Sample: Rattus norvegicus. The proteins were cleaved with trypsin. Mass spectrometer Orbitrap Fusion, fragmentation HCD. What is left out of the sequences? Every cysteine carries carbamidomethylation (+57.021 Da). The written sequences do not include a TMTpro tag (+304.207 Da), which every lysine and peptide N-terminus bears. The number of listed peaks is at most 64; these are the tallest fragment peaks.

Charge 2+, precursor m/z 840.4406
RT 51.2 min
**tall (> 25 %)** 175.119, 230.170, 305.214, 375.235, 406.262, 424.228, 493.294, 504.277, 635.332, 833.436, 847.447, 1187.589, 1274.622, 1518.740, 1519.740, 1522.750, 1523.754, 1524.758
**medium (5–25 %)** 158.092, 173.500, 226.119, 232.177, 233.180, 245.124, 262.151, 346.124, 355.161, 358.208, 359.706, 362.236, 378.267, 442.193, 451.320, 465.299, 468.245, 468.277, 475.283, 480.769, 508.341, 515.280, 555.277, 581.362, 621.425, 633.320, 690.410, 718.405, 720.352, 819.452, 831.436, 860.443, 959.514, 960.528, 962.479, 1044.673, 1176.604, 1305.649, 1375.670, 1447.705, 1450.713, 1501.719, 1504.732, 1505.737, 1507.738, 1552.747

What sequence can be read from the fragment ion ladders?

Precursor: m/z 840.4406; charge: 2+; neutral mass: 1678.867 Da.

y series (read from the C-terminus; start 19.018, water plus a proton):
y1 175.119: +156.101 = R
y2 262.151: +87.032 = S
y3 375.235: +113.084 = L/I
y4 504.277: +129.042 = E
y5 633.320: +129.043 = E
y6 720.352: +87.032 = S
y7 833.436: +113.084 = L/I
y8 962.479: +129.043 = E
y10 1187.589: +225.110 = perhaps P + Q (order unknown)
y11 1274.622: +87.033 = S
What is left from the last y ion to MH+: 405.25 = T with the terminal +304.21

b-ion series, N-terminus onward, starting at 1.007 (a proton):
b1 406.262: +405.255 = T with the terminal +304.21
b2 493.294: +87.032 = S
b4 718.405: +225.111 = perhaps P + Q (order unknown)
b5 847.447: +129.042 = E
b6 960.528: +113.081 = L/I
b8 1176.604: +216.076 = perhaps D + T, or E + S (order unknown)
b9 1305.649: +129.045 = E
Final b -> MH+ less water: 356.21 = a gap of unknown composition

The steps fix TS[225.111]ELSEELSR, where a mass stands for residues that they leave open. I and L are not distinguished.

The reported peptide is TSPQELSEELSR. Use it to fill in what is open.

PQ accounts for the 225.111 gap (calc. 225.111).
Calculated mass 1678.870 Da; observed 1678.867 Da.

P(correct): 0.99
Labelled peaks: 175.119 -> y1; 262.151 -> y2; 375.235 -> y3; 504.277 -> y4; 633.320 -> y5; 720.352 -> y6; 833.436 -> y7; 962.479 -> y8; 1187.589 -> y10; 1274.622 -> y11; 406.262 -> b1; 493.294 -> b2; 718.405 -> b4; 847.447 -> b5; 960.528 -> b6; 1176.604 -> b8; 1305.649 -> b9; 158.092 -> y1-NH3; 245.124 -> y2-NH3; 358.208 -> y3-NH3; 475.283 -> b2-H2O; 378.267 -> a1; 465.299 -> a2; 690.410 -> a4; 819.452 -> a5; 831.436 -> p-H2O++; 226.119 -> int. PQ; 346.124 -> int. SEE; 355.161 -> int. PQE; 442.193 -> int. SPQE; 468.245 -> int. PQEL; 555.277 -> int. PQELS; 305.214 -> whole tag